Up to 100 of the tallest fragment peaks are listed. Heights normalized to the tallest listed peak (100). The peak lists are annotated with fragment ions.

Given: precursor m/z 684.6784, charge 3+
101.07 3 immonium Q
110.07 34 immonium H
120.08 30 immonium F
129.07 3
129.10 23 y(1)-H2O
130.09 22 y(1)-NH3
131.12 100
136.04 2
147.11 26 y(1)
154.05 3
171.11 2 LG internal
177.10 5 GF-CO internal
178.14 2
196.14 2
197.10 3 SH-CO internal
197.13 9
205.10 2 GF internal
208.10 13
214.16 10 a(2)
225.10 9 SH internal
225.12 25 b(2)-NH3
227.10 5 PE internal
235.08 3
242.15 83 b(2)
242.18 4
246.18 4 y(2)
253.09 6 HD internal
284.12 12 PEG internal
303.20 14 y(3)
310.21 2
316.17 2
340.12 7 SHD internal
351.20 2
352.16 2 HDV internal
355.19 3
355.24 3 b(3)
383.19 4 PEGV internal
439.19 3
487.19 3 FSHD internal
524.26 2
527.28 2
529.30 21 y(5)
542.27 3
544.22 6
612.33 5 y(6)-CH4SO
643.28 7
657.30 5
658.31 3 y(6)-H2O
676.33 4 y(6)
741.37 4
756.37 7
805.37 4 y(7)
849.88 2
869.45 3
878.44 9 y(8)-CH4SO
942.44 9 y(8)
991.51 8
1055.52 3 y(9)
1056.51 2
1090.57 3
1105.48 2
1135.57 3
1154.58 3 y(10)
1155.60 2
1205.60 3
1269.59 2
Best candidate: LQLGFSHDVIHEM(+15.99)PEGVK [very strong]
Modified residues: oxidation on M13; Molecular formula: C91H142N24O28S; Calculated mass: 2051.0146 Da; Error: -0.6 ppm; Share of listed intensity explained: 64%; Taxon: Cupriavidus necator; Stretches of unproven order: L1-Q2, G4-D8, P14-E15

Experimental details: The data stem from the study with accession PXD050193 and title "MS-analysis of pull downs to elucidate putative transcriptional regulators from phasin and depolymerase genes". The analysed material came from Cupriavidus necator H16. Conditions of this sample: strain: Re2058/pCB113 (derived from H16); material: promoter pull-down eluate from crude protein extract; medium: mineral salts medium with canola oil and urea; treatment: promoter DNA pull-down. The proteins were cleaved with trypsin. The peptides were measured on Q Exactive HF. Peaks come from MaxQuant's processed lists, in which most multiply charged fragments are given as 1+.